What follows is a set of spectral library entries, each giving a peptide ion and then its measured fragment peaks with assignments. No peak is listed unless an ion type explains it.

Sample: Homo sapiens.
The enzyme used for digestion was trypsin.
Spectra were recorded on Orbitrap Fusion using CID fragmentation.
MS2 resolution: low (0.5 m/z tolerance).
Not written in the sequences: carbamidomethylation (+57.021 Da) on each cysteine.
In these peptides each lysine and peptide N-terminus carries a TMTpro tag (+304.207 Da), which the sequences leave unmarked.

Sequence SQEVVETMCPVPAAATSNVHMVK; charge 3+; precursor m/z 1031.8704
BEGIN PEAKS
m/z=451.4, I=34.5 y_1
m/z=539.4, I=10.3 b_7++
m/z=550.4, I=26.7 y_2
m/z=649.4, I=20.3 b_3
m/z=681.5, I=25.3 y_3
m/z=682.4, I=8.6 y_3 iso1
m/z=748.5, I=36.0 b_4
m/z=765.6, I=100.0 y_12++
m/z=818.5, I=42.8 y_4
m/z=847.6, I=40.6 b_5
m/z=848.6, I=11.1 b_5 iso1
m/z=863.7, I=43.8 y_14++
m/z=917.6, I=9.1 y_5
m/z=943.5, I=12.7 y_15++
m/z=976.6, I=36.3 b_6
m/z=977.6, I=13.2 b_6 iso1
m/z=1009.4, I=11.8 y_16++
m/z=1014.7, I=12.9 y_6-NH3
m/z=1059.8, I=30.8 y_17++
m/z=1077.7, I=16.1 b_7
m/z=1078.7, I=9.7 b_7 iso1
m/z=1118.7, I=16.4 y_7
m/z=1124.4, I=12.0 y_18++
m/z=1138.9, I=8.7 b_19++
m/z=1173.9, I=17.5 y_19++
m/z=1190.7, I=22.9 b_8-H2O
m/z=1207.4, I=25.8 b_20++
m/z=1208.8, I=34.7 b_8
m/z=1209.7, I=14.1 b_8 iso1
m/z=1219.8, I=15.7 y_8
m/z=1223.4, I=9.8 y_20++
m/z=1272.6, I=13.9 b_21++
m/z=1290.8, I=15.7 y_9
m/z=1322.5, I=42.3 b_22++
m/z=1361.8, I=10.9 y_10
m/z=1368.8, I=47.9 b_9
m/z=1369.7, I=26.7 b_9 iso1
m/z=1433.0, I=12.1 y_11
m/z=1529.9, I=75.4 y_12
m/z=1530.9, I=43.2 y_12 iso1
m/z=1564.9, I=61.3 b_11
m/z=1565.8, I=37.1 b_11 iso1
m/z=1726.0, I=15.1 y_14
END PEAKS
Confidence: very high, 99%